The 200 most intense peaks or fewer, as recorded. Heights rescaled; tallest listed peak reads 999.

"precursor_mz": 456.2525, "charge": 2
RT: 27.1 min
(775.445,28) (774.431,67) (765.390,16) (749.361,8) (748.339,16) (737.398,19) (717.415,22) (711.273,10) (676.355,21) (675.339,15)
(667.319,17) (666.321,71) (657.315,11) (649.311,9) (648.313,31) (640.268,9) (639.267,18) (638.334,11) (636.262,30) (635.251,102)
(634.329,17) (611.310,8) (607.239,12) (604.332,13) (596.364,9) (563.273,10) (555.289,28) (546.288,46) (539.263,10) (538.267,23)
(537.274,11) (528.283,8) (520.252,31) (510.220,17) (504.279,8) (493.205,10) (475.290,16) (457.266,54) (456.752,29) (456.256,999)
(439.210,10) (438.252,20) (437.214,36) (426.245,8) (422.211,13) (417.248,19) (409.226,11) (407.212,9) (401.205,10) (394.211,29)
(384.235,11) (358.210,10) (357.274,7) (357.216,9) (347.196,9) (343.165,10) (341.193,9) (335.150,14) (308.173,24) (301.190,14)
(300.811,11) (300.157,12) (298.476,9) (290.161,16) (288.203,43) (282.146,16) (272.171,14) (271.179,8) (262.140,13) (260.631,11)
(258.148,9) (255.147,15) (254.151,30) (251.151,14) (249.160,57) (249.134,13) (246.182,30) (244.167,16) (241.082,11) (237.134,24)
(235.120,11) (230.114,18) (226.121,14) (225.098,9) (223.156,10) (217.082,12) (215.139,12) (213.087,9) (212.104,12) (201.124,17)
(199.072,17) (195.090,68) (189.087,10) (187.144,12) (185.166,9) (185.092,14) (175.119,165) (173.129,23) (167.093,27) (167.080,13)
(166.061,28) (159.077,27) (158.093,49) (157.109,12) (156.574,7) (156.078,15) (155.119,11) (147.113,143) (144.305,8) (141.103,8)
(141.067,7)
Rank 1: HGLETQVK [99%]
Modified residues: none
Monoisotopic mass: 910.4872 Da
Order not shown by the fragments: none
Fragment assignments: 147.113 is y1, 167.093 is a2, 195.090 is b2, 246.182 is y2, 260.631 is b5-H2O^2, 282.146 is int. GLE-H2O, 290.161 is b3-H2O, 300.157 is int. GLE, 308.173 is b3, 357.216 is y3-NH3, 401.205 is int. GLET, 437.214 is b4, 475.290 is y4, 520.252 is b5-H2O, 538.267 is b5, 604.332 is y5, 648.313 is b6-H2O, 649.311 is b6-H2O M+1, 666.321 is b6, 667.319 is b6 M+1, 717.415 is y6, 737.398 is a7, 765.390 is b7, 774.431 is y7

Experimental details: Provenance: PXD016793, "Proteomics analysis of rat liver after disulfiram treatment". Species of origin: Rattus norvegicus. Sample conditions: strain: Sprague-Dawley; material: liver; treatment: disulfiram; dose: 100 mg/kg body weight; medium: standard diet; time: 12 weeks. The enzyme used for digestion was trypsin. Spectra were acquired by HCD fragmentation; the instrument was Q Exactive.